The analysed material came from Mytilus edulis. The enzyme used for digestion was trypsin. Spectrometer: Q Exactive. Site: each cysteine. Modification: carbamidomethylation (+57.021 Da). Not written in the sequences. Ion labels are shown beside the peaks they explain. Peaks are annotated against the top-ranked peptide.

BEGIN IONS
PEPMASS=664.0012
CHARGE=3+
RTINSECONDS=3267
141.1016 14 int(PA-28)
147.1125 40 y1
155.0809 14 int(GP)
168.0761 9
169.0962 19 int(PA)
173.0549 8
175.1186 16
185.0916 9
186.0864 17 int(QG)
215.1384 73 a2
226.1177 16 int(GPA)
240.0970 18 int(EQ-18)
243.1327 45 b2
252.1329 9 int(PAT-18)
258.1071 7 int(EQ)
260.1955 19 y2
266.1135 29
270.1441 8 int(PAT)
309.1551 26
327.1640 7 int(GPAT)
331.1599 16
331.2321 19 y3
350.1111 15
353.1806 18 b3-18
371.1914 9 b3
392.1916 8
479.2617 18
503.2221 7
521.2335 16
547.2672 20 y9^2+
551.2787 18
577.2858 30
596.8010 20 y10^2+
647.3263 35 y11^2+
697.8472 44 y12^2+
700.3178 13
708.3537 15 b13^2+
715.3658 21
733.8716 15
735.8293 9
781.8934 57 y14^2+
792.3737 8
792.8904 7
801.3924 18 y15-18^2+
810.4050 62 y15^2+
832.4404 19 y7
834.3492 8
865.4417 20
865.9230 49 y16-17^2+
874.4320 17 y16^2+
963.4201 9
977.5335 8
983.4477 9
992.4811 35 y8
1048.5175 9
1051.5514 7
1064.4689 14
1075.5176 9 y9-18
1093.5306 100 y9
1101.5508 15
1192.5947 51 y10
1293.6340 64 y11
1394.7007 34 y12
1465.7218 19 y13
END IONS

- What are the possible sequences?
  LEQGPATTVTCTREDALK (prob. 0.99)